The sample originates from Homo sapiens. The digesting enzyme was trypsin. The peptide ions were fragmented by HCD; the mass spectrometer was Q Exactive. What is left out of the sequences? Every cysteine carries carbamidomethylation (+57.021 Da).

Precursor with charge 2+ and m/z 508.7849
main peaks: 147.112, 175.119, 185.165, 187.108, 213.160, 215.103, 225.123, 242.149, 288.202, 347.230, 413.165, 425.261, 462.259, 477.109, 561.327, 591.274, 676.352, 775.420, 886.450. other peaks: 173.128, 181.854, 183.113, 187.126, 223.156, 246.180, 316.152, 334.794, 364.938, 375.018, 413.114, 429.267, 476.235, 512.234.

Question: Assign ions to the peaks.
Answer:
- 147.112: y1+ +K
- 246.180: y2+ +V
- 347.230: y3+ +T
- 462.259: y4+ +D
- 561.327: y5+ +V
- 676.352: y6+ +D
- 775.420: y7+ +V
- 242.149: b2+ +LQ
- 886.450: y8-NH3+
- 225.123: b2-NH3+
- 187.108: internal VD-CO
- 215.103: internal VD
- 316.152: internal VDT

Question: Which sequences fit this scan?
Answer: LQVDVDTVK
Chance of being right: 99%
Runners-up: none close

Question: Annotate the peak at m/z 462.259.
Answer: At m/z 462.259: y4+, corresponding to the last 4 residues (DTVK), charge 1+.

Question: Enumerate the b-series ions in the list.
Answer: b2.

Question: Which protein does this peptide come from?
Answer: Methanethiol oxidase (SELENBP1, Q13228), residues 425 to 433.